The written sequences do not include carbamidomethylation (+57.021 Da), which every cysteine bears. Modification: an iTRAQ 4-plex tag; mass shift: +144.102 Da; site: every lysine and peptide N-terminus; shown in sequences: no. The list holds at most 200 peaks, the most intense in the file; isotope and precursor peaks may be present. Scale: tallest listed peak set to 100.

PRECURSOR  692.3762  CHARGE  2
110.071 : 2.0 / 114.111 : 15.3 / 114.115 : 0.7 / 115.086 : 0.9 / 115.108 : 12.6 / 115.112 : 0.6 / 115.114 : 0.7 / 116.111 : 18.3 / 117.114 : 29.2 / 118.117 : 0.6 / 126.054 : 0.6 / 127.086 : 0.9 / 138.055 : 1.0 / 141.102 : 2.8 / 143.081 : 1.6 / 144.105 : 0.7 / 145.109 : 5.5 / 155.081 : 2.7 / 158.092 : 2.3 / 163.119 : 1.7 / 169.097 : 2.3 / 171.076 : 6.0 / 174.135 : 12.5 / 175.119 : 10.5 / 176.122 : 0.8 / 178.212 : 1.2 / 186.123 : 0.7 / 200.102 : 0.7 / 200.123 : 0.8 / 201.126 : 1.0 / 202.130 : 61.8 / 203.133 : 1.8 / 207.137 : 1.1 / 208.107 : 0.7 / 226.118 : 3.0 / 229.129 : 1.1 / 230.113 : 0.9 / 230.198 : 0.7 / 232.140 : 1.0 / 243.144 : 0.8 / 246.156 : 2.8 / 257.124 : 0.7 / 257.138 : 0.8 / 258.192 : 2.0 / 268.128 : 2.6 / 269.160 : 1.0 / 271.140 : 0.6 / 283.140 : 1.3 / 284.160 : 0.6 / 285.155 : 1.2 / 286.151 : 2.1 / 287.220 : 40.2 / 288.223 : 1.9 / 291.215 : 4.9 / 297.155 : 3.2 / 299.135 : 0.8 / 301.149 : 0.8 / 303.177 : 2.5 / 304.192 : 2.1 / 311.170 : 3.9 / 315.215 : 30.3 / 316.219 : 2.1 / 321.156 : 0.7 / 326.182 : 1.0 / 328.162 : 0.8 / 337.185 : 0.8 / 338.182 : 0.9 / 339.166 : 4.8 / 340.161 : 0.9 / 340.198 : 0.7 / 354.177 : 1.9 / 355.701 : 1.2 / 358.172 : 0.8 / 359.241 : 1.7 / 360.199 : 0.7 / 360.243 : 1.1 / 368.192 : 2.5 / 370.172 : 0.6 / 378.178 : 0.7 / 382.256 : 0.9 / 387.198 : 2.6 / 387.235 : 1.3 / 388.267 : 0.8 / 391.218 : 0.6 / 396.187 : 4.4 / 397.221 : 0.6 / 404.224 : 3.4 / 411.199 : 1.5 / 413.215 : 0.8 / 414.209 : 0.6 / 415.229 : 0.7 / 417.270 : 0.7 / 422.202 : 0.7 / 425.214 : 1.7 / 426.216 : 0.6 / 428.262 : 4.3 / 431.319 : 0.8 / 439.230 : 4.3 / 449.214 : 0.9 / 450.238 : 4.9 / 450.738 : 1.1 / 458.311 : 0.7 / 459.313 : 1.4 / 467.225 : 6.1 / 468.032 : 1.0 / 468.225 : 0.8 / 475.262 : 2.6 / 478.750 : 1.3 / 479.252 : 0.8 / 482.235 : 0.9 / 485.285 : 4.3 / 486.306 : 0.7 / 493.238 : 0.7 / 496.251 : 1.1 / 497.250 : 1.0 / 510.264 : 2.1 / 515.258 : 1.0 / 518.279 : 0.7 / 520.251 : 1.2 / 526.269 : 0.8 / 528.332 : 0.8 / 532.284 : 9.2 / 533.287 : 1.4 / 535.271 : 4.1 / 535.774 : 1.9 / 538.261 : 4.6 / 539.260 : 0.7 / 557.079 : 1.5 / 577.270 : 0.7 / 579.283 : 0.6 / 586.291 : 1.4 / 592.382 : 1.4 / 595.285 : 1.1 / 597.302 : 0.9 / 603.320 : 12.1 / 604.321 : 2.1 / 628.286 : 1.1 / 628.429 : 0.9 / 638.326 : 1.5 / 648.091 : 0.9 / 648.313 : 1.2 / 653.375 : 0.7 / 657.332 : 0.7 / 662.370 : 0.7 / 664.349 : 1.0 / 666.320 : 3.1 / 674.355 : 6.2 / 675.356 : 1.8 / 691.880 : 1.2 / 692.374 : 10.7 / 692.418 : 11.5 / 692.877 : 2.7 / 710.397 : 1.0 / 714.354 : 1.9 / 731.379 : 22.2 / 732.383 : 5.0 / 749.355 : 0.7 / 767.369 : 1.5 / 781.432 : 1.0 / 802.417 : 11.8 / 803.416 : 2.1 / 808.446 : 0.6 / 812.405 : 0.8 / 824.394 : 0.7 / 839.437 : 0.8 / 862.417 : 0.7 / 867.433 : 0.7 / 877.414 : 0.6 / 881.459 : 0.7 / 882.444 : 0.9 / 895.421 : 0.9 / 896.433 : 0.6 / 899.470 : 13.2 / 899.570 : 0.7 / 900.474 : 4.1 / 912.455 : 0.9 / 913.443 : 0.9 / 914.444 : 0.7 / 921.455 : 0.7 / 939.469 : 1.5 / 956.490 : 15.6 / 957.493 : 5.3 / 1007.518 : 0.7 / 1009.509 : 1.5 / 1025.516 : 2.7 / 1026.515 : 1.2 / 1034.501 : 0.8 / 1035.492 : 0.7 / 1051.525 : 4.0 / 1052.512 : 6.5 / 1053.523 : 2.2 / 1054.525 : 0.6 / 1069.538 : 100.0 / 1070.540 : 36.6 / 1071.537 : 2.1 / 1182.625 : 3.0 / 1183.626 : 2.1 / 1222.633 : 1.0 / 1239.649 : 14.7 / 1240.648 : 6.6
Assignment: GIP(ox)GPAGAAGATGAR (90%)
Formula: C55[13C]3H98N19[15N]O19
Theoretical neutral mass: 1382.7388 Da
Error: -0.7 ppm
Share of listed intensity explained: 81%
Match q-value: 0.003
Organism: Mus musculus
Observed mass: 1382.738 Da
Order not shown by the fragments: none
Ions assigned: [(1069.538, "y13"), (202.130, "b1"), (287.220, "a2"), (1070.540, "y13 iso1"), (315.215, "b2"), (117.114, "tag reporter"), (731.379, "y9"), (116.111, "tag reporter"), (956.490, "y12"), (114.111, "tag reporter"), (899.470, "y11"), (115.108, "tag reporter"), (174.135, "a1"), (603.320, "y7"), (802.417, "y10"), (692.374, "precursor^2+"), (175.119, "y1"), (532.284, "y6"), (1052.512, "y13-NH3"), (674.355, "y8"), (467.225, "P(ox)GPAGA internal"), (171.076, "P(ox)G internal"), (145.109, "intact tag"), (957.493, "y12 iso1"), (732.383, "y9 iso1"), (450.238, "y11^2+"), (339.166, "P(ox)GPA internal"), (396.187, "P(ox)GPAG internal"), (485.285, "b4"), (428.262, "b3"), (535.271, "y13^2+"), (900.474, "y11 iso1"), (1051.525, "y13-H2O"), (404.224, "y4"), (297.155, "PAGA internal"), (1182.625, "y14"), (226.118, "GPA internal"), (141.102, "PA-CO internal"), (246.156, "y2"), (155.081, "GP internal"), (692.877, "precursor^2+ iso1"), (387.198, "y4-NH3"), (268.128, "P(ox)GP internal"), (475.262, "y5"), (303.177, "y3"), (368.192, "PAGAA internal"), (158.092, "y1-NH3"), (169.097, "PA internal"), (1053.523, "y13-NH3 iso1"), (1183.626, "y14 iso1"), (803.416, "y10 iso1"), (1071.537, "y13 iso2"), (604.321, "y7 iso1"), (286.151, "y3-NH3"), (316.219, "b2 iso1"), (288.223, "a2 iso1"), (714.354, "y9-NH3"), (535.774, "y13^2+ iso1"), (675.356, "y8 iso1"), (203.133, "b1 iso1"), (425.214, "PAGAAG internal"), (143.081, "AA internal"), (939.469, "y12-NH3"), (586.291, "y7-NH3"), (533.287, "y6 iso1"), (283.140, "GPAG internal"), (478.750, "y12^2+"), (229.129, "y2-NH3"), (450.738, "y11^2+ iso1"), (710.397, "b7"), (781.432, "b8"), (515.258, "y6-NH3"), (230.113, "GAT internal"), (882.444, "y11-NH3"), (115.086, "AA-CO internal"), (127.086, "GP-CO internal"), (176.122, "y1 iso1"), (468.225, "P(ox)GPAGA internal iso1"), (301.149, "AGAT internal"), (526.269, "y13-H2O^2+"), (479.252, "y12^2+ iso1"), (257.124, "GAAG internal"), (114.115, "tag reporter"), (657.332, "y8-NH3"), (653.375, "b6"), (115.114, "tag reporter"), (200.102, "AGA internal"), (881.459, "y11-H2O"), (426.216, "PAGAAG internal iso1"), (271.140, "AGAA internal"), (284.160, "IP(ox)G internal"), (1054.525, "y13-NH3 iso2"), (115.112, "tag reporter"), (118.117, "tag reporter iso1")]

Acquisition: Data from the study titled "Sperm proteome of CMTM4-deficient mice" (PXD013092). Sample organism: Mus musculus. Sample details: material: sperm; itraq mix: Cmtm4 knockout and wild type. The protease used was trypsin. Instrument of acquisition: Q Exactive.